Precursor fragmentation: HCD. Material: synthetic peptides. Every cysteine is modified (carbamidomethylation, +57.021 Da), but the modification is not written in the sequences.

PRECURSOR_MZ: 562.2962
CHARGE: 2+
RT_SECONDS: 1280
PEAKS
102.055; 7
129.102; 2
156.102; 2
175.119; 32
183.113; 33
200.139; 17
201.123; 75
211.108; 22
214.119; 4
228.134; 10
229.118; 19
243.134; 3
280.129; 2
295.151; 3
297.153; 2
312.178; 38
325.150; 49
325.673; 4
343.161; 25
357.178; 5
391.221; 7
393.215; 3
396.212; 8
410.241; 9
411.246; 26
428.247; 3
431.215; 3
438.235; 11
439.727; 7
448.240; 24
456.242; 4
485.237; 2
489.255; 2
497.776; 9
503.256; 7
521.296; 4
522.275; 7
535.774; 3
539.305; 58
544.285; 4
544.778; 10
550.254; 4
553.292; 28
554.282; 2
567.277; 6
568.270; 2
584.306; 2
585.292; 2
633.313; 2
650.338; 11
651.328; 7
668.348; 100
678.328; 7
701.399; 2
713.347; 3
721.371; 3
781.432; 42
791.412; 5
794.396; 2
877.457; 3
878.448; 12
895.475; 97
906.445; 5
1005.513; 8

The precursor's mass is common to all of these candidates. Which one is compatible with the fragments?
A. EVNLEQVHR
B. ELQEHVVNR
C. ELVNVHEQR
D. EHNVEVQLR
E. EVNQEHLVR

Choose A, EVNLEQVHR.

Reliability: high, 99%
Annotation:
y1 +R 175.119
y2 +H 312.178
y3 +V 411.246
y4 +Q 539.305
y5 +E 668.348
y6 +L 781.432
y6(2+) 391.221
y7 +N 895.475
y7(2+) 448.240
y8(2+) +V 497.776
b2 +EV 229.118
b3 +N 343.161
b4 +L 456.242
b5 +E 585.292
b6 +Q 713.347
y2-17 295.151
y4-18 521.296
y4-17 522.275
y5-18 650.338
y5-18(2+) 325.673
y7-18 877.457
y7-17 878.448
y7-17(2+) 439.727
b2-18 211.108
b3-18 325.150
b4-18 438.235
b5-18 567.277
a1 102.055
a2 201.123
a4 428.247
precursor-18(2+) 553.292
NL-28 internal 200.139
VN internal 214.119
NL internal 228.134
LE internal 243.134
NLE internal 357.178
NLEQ internal 485.237